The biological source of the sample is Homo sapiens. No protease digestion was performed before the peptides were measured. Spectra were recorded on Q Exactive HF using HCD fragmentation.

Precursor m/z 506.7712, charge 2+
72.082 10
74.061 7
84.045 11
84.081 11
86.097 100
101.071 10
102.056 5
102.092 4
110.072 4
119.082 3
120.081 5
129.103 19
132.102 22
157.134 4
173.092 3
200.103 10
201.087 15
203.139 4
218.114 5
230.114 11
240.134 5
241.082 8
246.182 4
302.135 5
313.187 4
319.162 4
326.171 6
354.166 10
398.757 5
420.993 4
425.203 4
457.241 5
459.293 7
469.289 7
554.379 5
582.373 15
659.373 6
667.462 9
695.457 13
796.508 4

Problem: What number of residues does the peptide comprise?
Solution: The peptide is 9 residues long.

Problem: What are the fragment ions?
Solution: 86.097 [imm L/I], 132.102 [y1], 201.087 [internal AE], 84.045 [a1], 84.081 [imm K-NH3], 354.166 [b3], 101.071 [imm Q], 200.103 [internal QA], 241.082 [b2], 459.293 [y4], 659.373 [y6], 326.171 [a3], 457.241 [internal AEKQ], 102.056 [imm E], 203.139 [y2], 425.203 [b4], 313.187 [y3-H2O], 173.092 [internal AE-CO]

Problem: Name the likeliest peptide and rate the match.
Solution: (-17.03)-QEIAEKQAL
Confidence in the match: 0.99
Alternatives: -

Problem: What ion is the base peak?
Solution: What appears at m/z 86.097 is imm L/I, namely the immonium ion of leucine or isoleucine.

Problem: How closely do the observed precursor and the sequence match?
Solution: Calculation gives m/z 506.7691, hence an error of +4.1 ppm.